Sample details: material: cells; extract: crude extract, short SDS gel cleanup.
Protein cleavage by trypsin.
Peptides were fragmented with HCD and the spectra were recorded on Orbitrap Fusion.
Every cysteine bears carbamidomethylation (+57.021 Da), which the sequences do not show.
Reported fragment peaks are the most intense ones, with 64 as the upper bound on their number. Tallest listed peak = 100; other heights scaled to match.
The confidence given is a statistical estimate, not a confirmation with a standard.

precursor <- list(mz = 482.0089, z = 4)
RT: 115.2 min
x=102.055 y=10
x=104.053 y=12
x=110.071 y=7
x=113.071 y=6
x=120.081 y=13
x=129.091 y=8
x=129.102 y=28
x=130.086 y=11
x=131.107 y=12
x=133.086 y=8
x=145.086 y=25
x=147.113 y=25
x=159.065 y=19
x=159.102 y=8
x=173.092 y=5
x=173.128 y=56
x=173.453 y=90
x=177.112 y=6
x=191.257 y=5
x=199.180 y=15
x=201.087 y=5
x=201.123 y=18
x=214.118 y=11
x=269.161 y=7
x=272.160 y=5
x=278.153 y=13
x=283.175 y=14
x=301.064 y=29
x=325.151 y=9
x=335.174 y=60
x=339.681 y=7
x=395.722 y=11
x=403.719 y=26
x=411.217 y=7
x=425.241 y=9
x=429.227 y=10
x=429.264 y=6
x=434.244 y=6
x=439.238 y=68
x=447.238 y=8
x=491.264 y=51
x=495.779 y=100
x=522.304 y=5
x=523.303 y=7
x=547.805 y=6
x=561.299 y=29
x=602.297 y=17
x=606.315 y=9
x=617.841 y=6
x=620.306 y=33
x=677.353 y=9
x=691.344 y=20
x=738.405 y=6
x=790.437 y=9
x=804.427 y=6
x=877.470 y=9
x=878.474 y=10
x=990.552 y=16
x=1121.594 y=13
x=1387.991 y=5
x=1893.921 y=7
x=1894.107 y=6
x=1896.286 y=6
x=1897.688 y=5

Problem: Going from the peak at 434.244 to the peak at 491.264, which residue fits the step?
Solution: Gap: 57.020 | Match: glycine (G) | Residue mass: 57.021

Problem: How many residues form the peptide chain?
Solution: Number of residues: 18.

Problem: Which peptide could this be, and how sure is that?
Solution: SIALHFHALMIAEGVGMK
Confidence: high, 99%
Other candidates: none close

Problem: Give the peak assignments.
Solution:
m/z 102.055: E immonium
m/z 104.053: M immonium
m/z 110.071: H immonium
m/z 120.081: F immonium
m/z 129.102: y1-H2O
m/z 130.086: y1-NH3
m/z 147.113: y1
m/z 173.092: int. AE-CO
m/z 173.128: a2
m/z 201.087: int. AE
m/z 201.123: b2
m/z 214.118: int. GVG
m/z 272.160: b3
m/z 278.153: y2
m/z 335.174: y3
m/z 403.719: b7++
m/z 434.244: y4
m/z 439.238: b8++
m/z 491.264: y5
m/z 495.779: b9++
m/z 522.304: b5
m/z 561.299: b10++
m/z 602.297: y6-H2O
m/z 617.841: b11++
m/z 620.306: y6
m/z 691.344: y7
m/z 804.427: y8
m/z 877.470: b8
m/z 878.474: b8 M+1
m/z 990.552: b9
m/z 1121.594: b10

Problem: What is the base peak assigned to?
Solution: m/z 495.779 represents b9++, namely the first 9 residues (SIALHFHAL), charge 2+.